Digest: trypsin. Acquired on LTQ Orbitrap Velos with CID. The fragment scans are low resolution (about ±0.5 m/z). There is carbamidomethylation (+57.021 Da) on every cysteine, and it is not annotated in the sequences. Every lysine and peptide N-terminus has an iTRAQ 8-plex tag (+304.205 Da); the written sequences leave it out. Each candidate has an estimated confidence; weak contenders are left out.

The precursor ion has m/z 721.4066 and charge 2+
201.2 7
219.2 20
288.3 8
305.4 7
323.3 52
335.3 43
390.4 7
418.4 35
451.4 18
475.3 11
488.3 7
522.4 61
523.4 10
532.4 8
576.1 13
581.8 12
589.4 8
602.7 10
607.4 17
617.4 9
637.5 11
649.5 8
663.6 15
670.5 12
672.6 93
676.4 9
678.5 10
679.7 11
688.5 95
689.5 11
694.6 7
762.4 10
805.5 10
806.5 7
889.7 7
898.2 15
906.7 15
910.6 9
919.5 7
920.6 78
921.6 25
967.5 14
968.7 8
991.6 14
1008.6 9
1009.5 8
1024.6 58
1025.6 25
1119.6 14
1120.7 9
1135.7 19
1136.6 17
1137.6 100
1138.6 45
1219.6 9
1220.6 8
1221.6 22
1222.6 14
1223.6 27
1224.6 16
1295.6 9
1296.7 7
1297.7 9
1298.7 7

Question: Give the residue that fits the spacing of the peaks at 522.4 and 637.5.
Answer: The spacing comes out at 115.1. That corresponds to aspartate (D), residue mass 115.0.

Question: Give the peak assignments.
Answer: 390.4 is a1, 418.4 is b1, 451.4 is y1, 475.3 is b2, 522.4 is y2, 523.4 is y2 isotope, 532.4 is b3, 589.4 is b4, 637.5 is y3, 676.4 is b5, 805.5 is b6, 910.6 is y6, 920.6 is b7, 921.6 is b7 isotope, 967.5 is y7, 968.7 is y7 isotope, 991.6 is b8, 1024.6 is y8, 1025.6 is y8 isotope

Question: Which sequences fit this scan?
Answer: LGGGSEDAK (99%)

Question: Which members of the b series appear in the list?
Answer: b1, b2, b3, b4, b5, b6, b7 and b8.

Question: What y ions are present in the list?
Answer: y1, y2, y3, y6, y7 and y8.

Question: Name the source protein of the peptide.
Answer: RAC-alpha serine/threonine-protein kinase (Akt1, P47196, Rattus norvegicus), residues 392 to 400.

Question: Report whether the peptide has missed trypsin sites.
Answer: None present.